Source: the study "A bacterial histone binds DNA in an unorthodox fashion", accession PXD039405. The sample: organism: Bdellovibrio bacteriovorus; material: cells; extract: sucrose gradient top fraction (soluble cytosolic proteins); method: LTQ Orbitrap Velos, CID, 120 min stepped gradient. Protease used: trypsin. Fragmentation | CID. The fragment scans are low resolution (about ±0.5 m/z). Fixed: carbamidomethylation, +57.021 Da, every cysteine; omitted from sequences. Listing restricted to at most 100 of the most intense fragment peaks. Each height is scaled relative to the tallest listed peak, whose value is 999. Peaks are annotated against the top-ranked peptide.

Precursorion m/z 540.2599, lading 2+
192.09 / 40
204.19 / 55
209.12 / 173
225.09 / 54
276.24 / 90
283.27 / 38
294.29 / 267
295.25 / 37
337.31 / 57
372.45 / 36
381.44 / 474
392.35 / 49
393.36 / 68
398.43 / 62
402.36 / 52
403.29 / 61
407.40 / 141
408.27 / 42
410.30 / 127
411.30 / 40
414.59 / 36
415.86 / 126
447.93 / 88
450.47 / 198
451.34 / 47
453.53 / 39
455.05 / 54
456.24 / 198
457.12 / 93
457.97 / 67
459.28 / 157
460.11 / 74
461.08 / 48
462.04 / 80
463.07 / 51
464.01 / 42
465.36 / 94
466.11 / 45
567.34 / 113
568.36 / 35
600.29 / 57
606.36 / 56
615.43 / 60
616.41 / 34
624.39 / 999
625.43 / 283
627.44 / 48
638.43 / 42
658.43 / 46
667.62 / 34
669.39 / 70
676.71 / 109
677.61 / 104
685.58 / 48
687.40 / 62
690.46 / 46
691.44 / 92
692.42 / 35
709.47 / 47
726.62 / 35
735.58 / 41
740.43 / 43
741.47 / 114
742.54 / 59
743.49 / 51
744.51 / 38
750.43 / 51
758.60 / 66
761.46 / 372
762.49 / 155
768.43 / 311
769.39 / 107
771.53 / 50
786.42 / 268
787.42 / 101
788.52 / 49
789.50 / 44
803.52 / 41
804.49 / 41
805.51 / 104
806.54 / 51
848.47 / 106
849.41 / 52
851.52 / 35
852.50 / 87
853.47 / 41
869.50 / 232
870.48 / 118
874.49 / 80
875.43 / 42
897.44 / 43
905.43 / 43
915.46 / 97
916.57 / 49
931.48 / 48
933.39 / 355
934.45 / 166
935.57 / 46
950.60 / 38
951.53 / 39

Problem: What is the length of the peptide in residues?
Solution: A total of 11 residues.

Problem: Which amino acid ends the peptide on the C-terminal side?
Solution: Lysine [K].

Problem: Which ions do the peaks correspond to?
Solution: y2 294.29 | y3 393.36 | y5 567.34 | y6 624.39 | y7 761.46 | y7 2+ 381.44 | y8 848.47 | b5 456.24 | b7 600.29 | b8 687.40 | b9 786.42 | b10 933.39 | y2-H2O 276.24 | y6-H2O 606.36 | b8-H2O 669.39 | b9-H2O 768.43 | b10-H2O 915.46 | a3 204.19 | y5 isotope 568.36 | y6 isotope 625.43 | y7 isotope 762.49 | b9-H2O isotope 769.39 | b9 isotope 787.42 | y8 isotope 849.41 | b10-H2O isotope 916.57 | b10 isotope 934.45

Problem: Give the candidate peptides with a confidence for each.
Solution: SGSSHGSSVFK 99%

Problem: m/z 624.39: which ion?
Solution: At m/z 624.39: y6, corresponding to the last 6 residues (GSSVFK), charge 1+.

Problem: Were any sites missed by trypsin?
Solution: No, none.